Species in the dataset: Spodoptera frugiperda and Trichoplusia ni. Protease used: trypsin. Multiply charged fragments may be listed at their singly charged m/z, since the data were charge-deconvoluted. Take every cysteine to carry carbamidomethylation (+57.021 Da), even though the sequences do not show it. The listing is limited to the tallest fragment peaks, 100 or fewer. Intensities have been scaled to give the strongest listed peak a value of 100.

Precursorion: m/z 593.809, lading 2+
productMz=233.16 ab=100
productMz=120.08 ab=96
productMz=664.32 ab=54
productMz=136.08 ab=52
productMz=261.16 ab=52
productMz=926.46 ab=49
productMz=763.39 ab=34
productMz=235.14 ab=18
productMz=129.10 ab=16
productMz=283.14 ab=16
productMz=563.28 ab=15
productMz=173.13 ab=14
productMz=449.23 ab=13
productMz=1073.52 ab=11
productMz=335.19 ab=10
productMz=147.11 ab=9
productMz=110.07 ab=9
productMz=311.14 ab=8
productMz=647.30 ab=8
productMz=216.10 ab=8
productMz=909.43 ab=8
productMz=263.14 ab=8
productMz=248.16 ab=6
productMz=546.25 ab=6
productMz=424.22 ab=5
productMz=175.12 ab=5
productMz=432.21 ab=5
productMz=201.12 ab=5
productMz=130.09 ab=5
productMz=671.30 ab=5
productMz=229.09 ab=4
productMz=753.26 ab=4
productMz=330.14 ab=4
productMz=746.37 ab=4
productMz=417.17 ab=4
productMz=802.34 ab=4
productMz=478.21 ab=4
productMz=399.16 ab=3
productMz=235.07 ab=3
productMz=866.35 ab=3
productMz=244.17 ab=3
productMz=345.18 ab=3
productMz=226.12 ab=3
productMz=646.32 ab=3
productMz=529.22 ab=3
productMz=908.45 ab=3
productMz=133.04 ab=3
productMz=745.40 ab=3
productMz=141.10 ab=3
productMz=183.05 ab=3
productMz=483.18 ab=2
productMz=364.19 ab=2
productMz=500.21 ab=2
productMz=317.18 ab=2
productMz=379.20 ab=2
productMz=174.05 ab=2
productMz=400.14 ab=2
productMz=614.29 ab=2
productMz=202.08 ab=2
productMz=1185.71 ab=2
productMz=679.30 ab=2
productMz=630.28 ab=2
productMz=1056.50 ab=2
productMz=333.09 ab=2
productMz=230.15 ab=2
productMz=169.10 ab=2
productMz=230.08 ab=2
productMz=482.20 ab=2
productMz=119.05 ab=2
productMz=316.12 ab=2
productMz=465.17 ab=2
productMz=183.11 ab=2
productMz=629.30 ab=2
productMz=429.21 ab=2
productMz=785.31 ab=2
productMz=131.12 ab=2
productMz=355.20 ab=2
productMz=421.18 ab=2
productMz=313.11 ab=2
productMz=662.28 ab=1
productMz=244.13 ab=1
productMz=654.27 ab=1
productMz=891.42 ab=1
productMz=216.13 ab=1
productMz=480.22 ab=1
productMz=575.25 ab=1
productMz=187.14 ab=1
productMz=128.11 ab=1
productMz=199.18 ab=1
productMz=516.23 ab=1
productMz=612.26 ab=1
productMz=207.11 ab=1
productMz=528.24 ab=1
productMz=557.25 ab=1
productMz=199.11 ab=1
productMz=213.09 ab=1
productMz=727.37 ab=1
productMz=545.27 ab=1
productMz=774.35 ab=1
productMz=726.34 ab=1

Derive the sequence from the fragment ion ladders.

A precursor at m/z 593.809 with charge 2+ means a neutral mass of 1185.603 Da.

Stepping through the y ions from the C-terminus, beginning from water plus a proton (19.018):
y1 147.11: +128.09 = K
y2 248.16: +101.05 = T
y3 335.19: +87.03 = S
y4 449.23: +114.04 = N
y5 563.28: +114.05 = N
y6 664.32: +101.04 = T
y7 763.39: +99.07 = V
y8 926.46: +163.07 = Y
y9 1073.52: +147.06 = F
What remains between the final y ion and the whole peptide (MH+)? 113.09 = L/I

b series read N-terminus first; origin at a proton (1.007):
b2 261.16: +260.15 = a gap that could be F + L/I
b3 424.22: +163.06 = Y

It matches IFYVTNNSTK, which is 1185.603 Da by calculation. These steps cannot tell L from I.

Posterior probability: 99%
Ions assigned:
y1 +K	147.11
y2 +T	248.16
y3 +S	335.19
y4 +N	449.23
y5 +N	563.28
y6 +T	664.32
y7 +V	763.39
y8 +Y	926.46
y9 +F	1073.52
b2 +IF	261.16
b3 +Y	424.22
y1-H2O	129.10
y1-NH3	130.09
y2-H2O	230.15
y3-H2O	317.18
y4-NH3	432.21
y5-H2O	545.27
y5-NH3	546.25
y6-H2O	646.32
y6-NH3	647.30
y8-H2O	908.45
y8-NH3	909.43
y9-NH3	1056.50
a2	233.16
int. VT-CO	173.13
int. VT-H2O	183.11
int. VT	201.12
int. NS	202.08
int. TN	216.10
int. NN	229.09
int. YV-CO	235.14
int. YV	263.14
int. FY-CO	283.14
int. FY	311.14
int. NNS	316.12
int. TNN	330.14
int. YVT	364.19
int. TNNS	417.17
int. VTNN	429.21
Imm-F	120.08
Imm-Y	136.08